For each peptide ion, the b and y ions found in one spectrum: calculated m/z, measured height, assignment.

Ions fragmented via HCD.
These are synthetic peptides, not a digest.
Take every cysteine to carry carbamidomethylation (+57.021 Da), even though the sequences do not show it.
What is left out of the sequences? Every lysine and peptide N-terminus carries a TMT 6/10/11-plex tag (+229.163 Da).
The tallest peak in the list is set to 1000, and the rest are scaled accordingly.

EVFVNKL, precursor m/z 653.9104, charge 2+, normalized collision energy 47
<pre>
132.102|20 y1
359.213|1000 b1
458.281|640 b2
489.360|110 y2
603.403|160 y3
605.350|480 b3
702.471|90 y4
704.418|130 b4
818.461|80 b5
849.540|50 y5
948.608|30 y6
</pre>

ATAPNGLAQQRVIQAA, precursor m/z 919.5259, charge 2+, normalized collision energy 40
<pre>
161.092|10 y2
289.151|30 y3
301.207|730 b1
402.255|1000 b2
473.292|580 b3
657.404|90 y6
669.378|100 b11^2+
684.388|90 b5
718.902|40 y14^2+
741.409|280 b6
775.454|30 b13^2+
785.463|50 y7
839.484|40 b14^2+
854.493|230 b7
913.521|60 y8
925.530|170 b8
984.559|100 y9
1053.589|80 b9
1097.643|30 y10
1154.664|100 y11
1268.707|70 y12
1365.760|420 y13
1436.817|130 b12
1537.844|90 y15
</pre>

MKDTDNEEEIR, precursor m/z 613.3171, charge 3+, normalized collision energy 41
<pre>
175.119|1000 y1
288.203|600 y2
359.738|40 b2^2+
361.211|90 b1
417.246|680 y3
467.775|40 b4^2+
525.289|520 b5^2+
546.288|190 y4
582.310|300 b6^2+
646.831|380 b7^2+
711.353|320 b8^2+
739.370|60 y10^2+
775.874|180 b9^2+
789.374|440 y6
904.401|60 y7
1005.448|250 y8
1120.475|50 y9
</pre>

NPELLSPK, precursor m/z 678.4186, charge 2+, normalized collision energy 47
<pre>
344.213|1000 b1
376.276|410 y1
441.266|110 b2
473.328|880 y2
560.361|240 y3
570.308|610 b3
673.445|60 y4
683.393|270 b4
786.529|20 y5
796.477|70 b5
883.509|20 b6
1012.624|20 y7
</pre>

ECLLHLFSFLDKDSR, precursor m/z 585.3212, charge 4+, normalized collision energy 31
<pre>
175.119|40 y1
262.151|750 y2
359.213|20 b1
367.722|150 y4^2+
425.235|20 y5^2+
441.739|810 b5^2+
481.777|20 y6^2+
498.281|290 b6^2+
519.243|120 b2
531.958|240 y11^3+
555.311|70 y7^2+
569.652|20 y12^3+
571.815|100 b7^2+
598.827|330 y8^2+
607.347|10 y13^3+
615.331|60 b8^2+
632.328|310 b3
654.702|20 b12^3+
660.691|20 y14^3+
672.361|1000 y9^2+
688.865|20 b9^2+
693.045|410 b13^3+
722.055|10 b14^3+
728.904|730 y10^2+
734.436|10 y4
745.412|710 b4
797.433|240 y11^2+
802.921|50 b11^2+
849.463|20 y5
853.975|20 y12^2+
882.471|70 b5
1082.579|140 b14^2+
1196.647|60 y8
</pre>

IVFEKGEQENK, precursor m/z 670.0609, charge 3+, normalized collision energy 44
<pre>
343.254|1000 b1
376.276|300 y1
442.323|500 b2
490.319|270 y2
538.349|40 b5^2+
566.860|20 b6^2+
589.391|180 b3
619.361|130 y3
631.381|50 b7^2+
645.875|40 y7^2+
695.411|20 b8^2+
710.396|10 y8^2+
718.434|190 b4
747.420|100 y4
759.932|10 b9^2+
783.930|40 y9^2+
816.953|20 b10^2+
833.464|50 y10^2+
876.462|30 y5
933.484|130 y6
</pre>

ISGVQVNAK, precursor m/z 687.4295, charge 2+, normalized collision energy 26
<pre>
343.254|680 b1
376.276|250 y1
430.286|180 b2
447.313|60 y2
487.308|50 b3
561.356|380 y3
586.376|340 b4
660.424|190 y4
714.435|340 b5
788.483|340 y5
813.503|190 b6
927.546|170 b7
944.573|220 y7
998.583|90 b8
1031.605|1000 y8
</pre>

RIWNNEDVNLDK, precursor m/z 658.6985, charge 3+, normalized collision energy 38
<pre>
193.639|34 b1^2+
376.276|390 y1
386.271|34 b1
400.242|17 b4^2+
457.264|51 b5^2+
491.303|288 y2
521.785|102 b6^2+
579.299|1000 b7^2+
604.387|169 y3
628.833|102 b8^2+
685.854|153 b9^2+
718.430|203 y4
742.396|17 b10^2+
799.478|17 b4
799.910|51 b11^2+
817.498|102 y5
932.525|51 y6
1157.590|102 b7
1370.701|17 b9
</pre>

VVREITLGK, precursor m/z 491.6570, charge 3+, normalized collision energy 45
<pre>
292.708|340 b3^2+
329.239|620 b1
357.229|180 b4^2+
376.276|220 y1
413.771|30 b5^2+
428.307|380 b2
433.297|1000 y2
464.295|60 b6^2+
520.837|20 b7^2+
523.332|20 y7^2+
546.381|370 y3
549.348|30 b8^2+
572.866|30 y8^2+
584.408|30 b3
647.429|300 y4
713.451|40 b4
760.513|80 y5
826.535|20 b5
889.556|50 y6
927.582|30 b6
1097.688|20 b8
</pre>